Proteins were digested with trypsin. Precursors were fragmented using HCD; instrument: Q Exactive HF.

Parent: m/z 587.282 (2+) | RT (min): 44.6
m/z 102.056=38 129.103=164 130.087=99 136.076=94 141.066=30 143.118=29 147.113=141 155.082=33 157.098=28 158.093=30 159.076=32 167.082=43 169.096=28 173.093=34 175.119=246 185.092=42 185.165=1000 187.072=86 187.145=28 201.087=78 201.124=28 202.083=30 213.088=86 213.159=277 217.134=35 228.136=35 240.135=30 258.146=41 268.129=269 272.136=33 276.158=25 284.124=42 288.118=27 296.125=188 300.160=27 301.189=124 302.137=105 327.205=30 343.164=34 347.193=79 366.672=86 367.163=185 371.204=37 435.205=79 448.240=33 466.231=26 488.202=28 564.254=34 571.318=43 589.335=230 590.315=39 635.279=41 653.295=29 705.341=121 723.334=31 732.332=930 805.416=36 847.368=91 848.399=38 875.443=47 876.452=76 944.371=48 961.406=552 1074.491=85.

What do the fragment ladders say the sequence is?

The precursor, m/z 587.282 with charge state 2+, has neutral mass 1172.549 Da.

The y series goes from the C-terminus, and its starting value is water plus a proton (19.018):
y1 175.119: +156.101 = R
y3 435.205: +260.086 = tentatively E + M, order unknown
y4 564.254: +129.049 = E
y5 635.279: +71.025 = A
y6 732.332: +97.053 = P
y7 847.368: +115.036 = D
y8 961.406: +114.038 = N
y9 1074.491: +113.085 = L/I
Going from the last y ion to the whole peptide (MH+): 99.07 = V

b-ion series, N-terminus onward, starting at 1.007 (a proton):
b2 213.159: +212.152 = tentatively L/I + V, order unknown
b3 327.205: +114.046 = N

Reading, N- to C-terminus: VLNDPAE[260.086]R (unresolved stretches are given as masses). Read L as L or I.

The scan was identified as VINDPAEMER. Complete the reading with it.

ME accounts for the 260.086 gap (calc. 260.083).
Its calculated mass is 1172.550 Da, and the precursor gives 1172.549.

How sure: 0.99
Marked peaks:
102.056  E immonium
158.093  y1-NH3
169.096  internal PA
173.093  internal AE-CO
175.119  y1
185.092  internal DP-CO
185.165  a2
201.087  internal AE
213.088  internal DP
213.159  b2
228.136  internal IN
284.124  internal DPA
327.205  b3
343.164  internal IND
366.672  y6 2+
435.205  y3
564.254  y4
635.279  y5
732.332  y6
847.368  y7
944.371  y8-NH3
961.406  y8
1074.491  y9